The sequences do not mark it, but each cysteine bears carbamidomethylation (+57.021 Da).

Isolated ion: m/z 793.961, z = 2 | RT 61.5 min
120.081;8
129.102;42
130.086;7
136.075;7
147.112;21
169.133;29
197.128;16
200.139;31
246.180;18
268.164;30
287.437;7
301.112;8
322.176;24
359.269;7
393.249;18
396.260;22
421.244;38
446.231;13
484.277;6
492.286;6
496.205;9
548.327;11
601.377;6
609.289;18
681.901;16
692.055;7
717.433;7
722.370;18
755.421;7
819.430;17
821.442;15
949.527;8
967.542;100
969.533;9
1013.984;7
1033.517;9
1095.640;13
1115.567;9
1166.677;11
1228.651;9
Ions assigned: 129.102 y1-H2O | 130.086 y1-NH3 | 147.112 y1 | 197.128 a2 | 200.139 int(AK) | 246.180 y2 | 268.164 int(PVA) | 322.176 b3 | 359.269 y3 | 393.249 a4 | 396.260 int(PVAK) | 421.244 b4 | 484.277 y9(2+) | 492.286 b5 | 496.205 int(PGPDE) | 548.327 y10(2+) | 609.289 int(PGPDEI) | 681.901 y13(2+) | 717.433 b7 | 949.527 y9-H2O | 967.542 y9 | 1095.640 y10 | 1115.567 b11 | 1166.677 y11 | 1228.651 b12
Best candidate: (-17.03)-QIPVAKPGPDEILVK
Posterior probability: 99%
Modifications: cyclisation to pyroglutamate on the N-terminus
Chemical formula: C74H123N17O21
Explained intensity: 75%
Bond coverage: 10 of 14
Protein's organism: Aspergillus brasiliensis
Neutral mass: 1585.907 Da
Order taken from the database: Q1-I2, G8-E11
Probable co-eluting peptide: DGQAAIDVPSLEM(+15.99)VK, 2+, precursor 794.90. Ions: 301.112 b3 | 722.370 y6 | 819.430 y7 | 1033.517 y9

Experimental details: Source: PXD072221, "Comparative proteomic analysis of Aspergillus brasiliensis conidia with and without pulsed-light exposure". The sample material stems from Aspergillus brasiliensis CBS 101740. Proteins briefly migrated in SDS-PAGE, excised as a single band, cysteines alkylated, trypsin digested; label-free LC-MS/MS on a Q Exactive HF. Recorded for this sample: strain: CBS 101740; material: conidia; treatment: pulsed light; dose: 1.24 J/cm2. Proteins were proteolysed with trypsin. For these measurements the instrument was Q Exactive HF.